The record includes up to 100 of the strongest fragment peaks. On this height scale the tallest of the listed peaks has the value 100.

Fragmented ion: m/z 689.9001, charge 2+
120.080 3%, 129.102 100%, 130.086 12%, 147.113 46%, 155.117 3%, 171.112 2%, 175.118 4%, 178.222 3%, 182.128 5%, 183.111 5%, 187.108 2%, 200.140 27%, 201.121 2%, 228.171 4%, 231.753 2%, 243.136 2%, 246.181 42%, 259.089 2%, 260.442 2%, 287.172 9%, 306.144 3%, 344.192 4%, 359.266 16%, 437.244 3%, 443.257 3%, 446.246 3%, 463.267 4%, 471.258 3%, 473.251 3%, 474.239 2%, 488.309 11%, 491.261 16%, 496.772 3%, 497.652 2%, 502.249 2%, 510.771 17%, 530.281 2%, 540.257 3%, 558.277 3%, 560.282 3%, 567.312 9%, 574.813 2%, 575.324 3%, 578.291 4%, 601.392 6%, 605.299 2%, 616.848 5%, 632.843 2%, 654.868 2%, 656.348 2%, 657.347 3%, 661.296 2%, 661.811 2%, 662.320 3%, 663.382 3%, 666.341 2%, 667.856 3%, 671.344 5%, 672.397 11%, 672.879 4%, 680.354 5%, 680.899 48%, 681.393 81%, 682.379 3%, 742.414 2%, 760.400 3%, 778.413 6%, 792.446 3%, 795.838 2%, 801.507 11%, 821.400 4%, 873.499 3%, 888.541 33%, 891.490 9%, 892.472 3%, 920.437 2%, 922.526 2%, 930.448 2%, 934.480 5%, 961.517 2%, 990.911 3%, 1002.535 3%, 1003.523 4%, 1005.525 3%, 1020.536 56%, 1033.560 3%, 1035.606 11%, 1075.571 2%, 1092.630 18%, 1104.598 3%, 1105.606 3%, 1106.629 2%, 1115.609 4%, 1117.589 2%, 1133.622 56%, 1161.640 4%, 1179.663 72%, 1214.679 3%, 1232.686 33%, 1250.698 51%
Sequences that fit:
  KASGFSLSLEIVK	99%
Modifications: none; Elemental formula: C63H107N15O19; Calculated mass: 1377.7868 Da; Precursor error: -0.8 ppm; Bonds covered: 11 of 12; Measured neutral mass: 1377.786 Da; Residues the ladder does not order: L7-S8
Interpreted peaks:
imm F 120.080
y1-H2O 129.102
y1-NH3 130.086
y1 147.113
b2-H2O 182.128
b2-NH3 183.111
b2 200.140
y2-H2O 228.171
LE internal 243.136
y2 246.181
b3 287.172
b4 344.192
y3 359.266
b9-H2O 2+ 437.244
b9 2+ 446.246
a5 463.267
b5-H2O 473.251
b5-NH3 474.239
y4 488.309
b5 491.261
b10 2+ 510.771
b6-H2O 560.282
b11 2+ 567.312
b6 578.291
y5 601.392
b12 2+ 616.848
parent-H2O 2+ 680.899
parent-NH3 2+ 681.393
b8-H2O 760.400
b8 778.413
y7 801.507
y8 888.541
b9 891.490
b10-H2O 1002.535
b10 1020.536
y9 1035.606
y10 1092.630
b11-H2O 1115.609
b11 1133.622
y11-H2O 1161.640
y11 1179.663
b12-H2O 1214.679
b12 1232.686
y12 1250.698

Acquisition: Sample conditions: run type: standard. Precursors were fragmented using HCD. The peptides are synthetic standards.